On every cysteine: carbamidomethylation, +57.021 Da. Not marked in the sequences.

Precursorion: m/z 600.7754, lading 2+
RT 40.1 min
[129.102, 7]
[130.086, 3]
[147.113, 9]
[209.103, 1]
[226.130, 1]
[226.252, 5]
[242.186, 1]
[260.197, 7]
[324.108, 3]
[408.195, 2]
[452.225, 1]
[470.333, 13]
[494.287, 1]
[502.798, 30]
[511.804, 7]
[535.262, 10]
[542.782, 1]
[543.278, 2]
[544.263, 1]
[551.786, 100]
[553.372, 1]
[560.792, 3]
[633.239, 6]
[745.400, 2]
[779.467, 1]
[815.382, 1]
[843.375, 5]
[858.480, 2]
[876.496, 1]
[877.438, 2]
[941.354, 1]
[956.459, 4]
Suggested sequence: S[+79.9663]RPET[+79.9663]PLLK
Posterior probability: 99%
PTMs: phosphorylation on S1 and phosphorylation on T5
Chemical formula: C46H83N13O20P2
Theoretical neutral mass: 1199.5353 Da
Share of listed intensity explained: 71%
Residues the ladder does not order: S1-R2, P3-T5, P6-L7
Identified fragments: 147.113 -> y1, 260.197 -> y2, 470.333 -> y4, 877.438 -> y7, 324.108 -> b2, 941.354 -> b7, 129.102 -> y1-H2O, 130.086 -> y1-NH3, 242.186 -> y2-H2O, 553.372 -> y5-H3PO4, 779.467 -> y7-H3PO4, 226.130 -> b2-H3PO4, 452.225 -> b4-H3PO4, 633.239 -> b5-H3PO4, 843.375 -> b7-H3PO4, 956.459 -> b8-H3PO4, 551.786 -> precursor-H3PO4++

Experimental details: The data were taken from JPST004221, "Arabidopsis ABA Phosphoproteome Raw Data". The biological material was derived from Arabidopsis thaliana. Sample details: strain: Col-0; genotype: wild type; material: root; treatment: abscisic acid (ABA); dose: 50 µM; time: 0 min; extract: phosphopeptide enrichment (HAMMOC). Enzyme: trypsin. Instrument: Q Exactive, HCD.